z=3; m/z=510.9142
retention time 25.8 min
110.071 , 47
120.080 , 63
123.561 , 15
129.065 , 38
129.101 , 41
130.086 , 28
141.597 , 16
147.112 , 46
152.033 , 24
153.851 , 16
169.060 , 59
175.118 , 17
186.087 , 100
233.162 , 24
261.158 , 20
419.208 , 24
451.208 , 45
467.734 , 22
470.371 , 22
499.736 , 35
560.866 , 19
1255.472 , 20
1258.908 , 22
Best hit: GQFLSPHEM(ox)GNAVK - 0.90
Mods: oxidation on M9
Formula: C66H103N19O21S
Intensity explained: 63%
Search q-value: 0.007
From protein: 2-dehydro-3-deoxyphosphooctonate aldolase (kdsA, A0A0K2GGE4)
Residues: 139-152
Taxon: Nitrospira moscoviensis
Residues whose order the peaks leave open: G1-Q2, F3-S5, H7-V13
Explained peaks: immonium H at 110.071, immonium F at 120.080, y1-18 at 129.101, y1-17 at 130.086, y1 at 147.112, b2-17 at 169.060, b2 at 186.087, int(FL) at 261.158, y8^2+ at 451.208, y9^2+ at 499.736

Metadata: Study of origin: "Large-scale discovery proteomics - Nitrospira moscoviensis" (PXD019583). Biological source: Nitrospira moscoviensis. Proteins were cut into peptides with trypsin. Recorded on Q Exactive.